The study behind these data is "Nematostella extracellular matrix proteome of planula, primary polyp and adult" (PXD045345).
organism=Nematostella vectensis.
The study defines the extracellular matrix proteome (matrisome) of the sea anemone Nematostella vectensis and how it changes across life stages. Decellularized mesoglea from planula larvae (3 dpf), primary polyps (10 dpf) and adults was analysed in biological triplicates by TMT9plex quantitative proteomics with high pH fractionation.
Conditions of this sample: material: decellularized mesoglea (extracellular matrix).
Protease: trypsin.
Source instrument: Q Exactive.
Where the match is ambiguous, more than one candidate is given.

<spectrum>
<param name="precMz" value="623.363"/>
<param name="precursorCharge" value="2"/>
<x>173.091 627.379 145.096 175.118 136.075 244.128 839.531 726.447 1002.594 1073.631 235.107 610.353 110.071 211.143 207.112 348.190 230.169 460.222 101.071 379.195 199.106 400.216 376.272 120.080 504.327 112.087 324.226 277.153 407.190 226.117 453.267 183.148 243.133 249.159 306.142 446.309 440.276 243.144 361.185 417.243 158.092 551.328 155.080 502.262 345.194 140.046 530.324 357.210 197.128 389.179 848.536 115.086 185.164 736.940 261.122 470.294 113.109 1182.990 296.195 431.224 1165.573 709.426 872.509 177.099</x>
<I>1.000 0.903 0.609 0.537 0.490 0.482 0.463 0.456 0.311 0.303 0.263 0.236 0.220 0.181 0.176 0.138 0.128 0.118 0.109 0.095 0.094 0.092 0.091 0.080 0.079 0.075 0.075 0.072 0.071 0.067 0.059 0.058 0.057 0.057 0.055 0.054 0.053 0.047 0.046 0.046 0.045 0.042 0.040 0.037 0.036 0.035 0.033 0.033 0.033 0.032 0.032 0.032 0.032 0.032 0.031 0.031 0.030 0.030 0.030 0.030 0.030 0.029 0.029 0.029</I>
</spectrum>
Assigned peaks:
175.12  y1 +R
417.24  y3 +LE
530.32  y4 +L
627.38  y5 +P
726.45  y6 +V
839.53  y7 +L
1002.59  y8 +Y
1073.63  y9 +A
173.09  b2 +TA
244.13  b3 +A
407.19  b4 +Y
158.09  y1-NH3
400.22  y3-NH3
610.35  y5-NH3
709.43  y6-NH3
155.08  b2-H2O
226.12  b3-H2O
389.18  b4-H2O
502.26  b5-H2O
145.10  a2
379.20  a4
183.15  int. PL-CO
197.13  int. VP
207.11  int. AY-CO
211.14  int. PL
235.11  int. AY
243.13  int. LE
249.16  int. YL-CO
277.15  int. YL
306.14  int. AAY
324.23  int. PLL
348.19  int. AYL
453.27  int. PLLE
112.09  R-NH3 immonium
136.08  Y immonium
Candidate: TAAYLVPLLER
Certainty: 99%
PTMs: none | Formula: C58H96N14O16 | Calculated mass: 1244.7129 Da | Share of listed intensity explained: 82% | Backbone bonds with an ion: 8 of 10 | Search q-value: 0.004 | Organism: Nematostella vectensis | Measured neutral mass: 1244.711 Da | Order not shown by the fragments: T1-A2, L9-E10